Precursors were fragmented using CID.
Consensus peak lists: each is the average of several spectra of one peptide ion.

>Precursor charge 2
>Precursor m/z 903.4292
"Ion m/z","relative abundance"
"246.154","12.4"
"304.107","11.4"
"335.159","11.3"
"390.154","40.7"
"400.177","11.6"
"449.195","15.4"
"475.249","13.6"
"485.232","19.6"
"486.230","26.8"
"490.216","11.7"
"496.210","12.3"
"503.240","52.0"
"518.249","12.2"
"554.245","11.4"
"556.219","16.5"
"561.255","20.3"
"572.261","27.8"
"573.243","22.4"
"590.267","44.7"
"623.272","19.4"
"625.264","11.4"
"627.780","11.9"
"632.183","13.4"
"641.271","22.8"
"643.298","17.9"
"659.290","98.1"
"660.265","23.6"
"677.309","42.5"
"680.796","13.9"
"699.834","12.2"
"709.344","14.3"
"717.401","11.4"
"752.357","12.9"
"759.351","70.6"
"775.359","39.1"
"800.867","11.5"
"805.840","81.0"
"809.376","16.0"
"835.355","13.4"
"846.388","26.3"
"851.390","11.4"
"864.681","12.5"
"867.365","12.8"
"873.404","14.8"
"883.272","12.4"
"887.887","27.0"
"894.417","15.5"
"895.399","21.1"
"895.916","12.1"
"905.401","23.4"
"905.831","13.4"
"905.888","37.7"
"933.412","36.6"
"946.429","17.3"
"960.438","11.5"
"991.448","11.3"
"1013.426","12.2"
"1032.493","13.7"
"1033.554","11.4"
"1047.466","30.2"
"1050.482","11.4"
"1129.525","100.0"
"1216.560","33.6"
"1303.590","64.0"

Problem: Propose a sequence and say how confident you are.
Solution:
* STNSISSPVSSPTAEDAR | confident, 99%

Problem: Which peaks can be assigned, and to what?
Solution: y2+ 246.15 | b4+ 390.15 | a5+ 475.25 | b5-H2O+ 485.23 | y4+ 490.22 | b5+ 503.24 | y5+ 561.26 | b6-H2O+ 572.26 | b6-NH3+ 573.24 | b6+ 590.27 | y13-H2O++ 643.30 | b7-H2O+ 659.29 | b7-NH3+ 660.27 | b7+ 677.31 | y14-H2O++ 699.83 | y15++ 752.36 | y7+ 759.35 | y16-NH3++ 800.87 | y16++ 809.38 | y8+ 846.39 | y17-NH3++ 851.39 | b9+ 873.40 | precursor-H2O++ 894.42 | y9+ 933.41 | b10+ 960.44 | y10+ 1032.49 | b11+ 1047.47 | y11+ 1129.53 | y12+ 1216.56 | y13+ 1303.59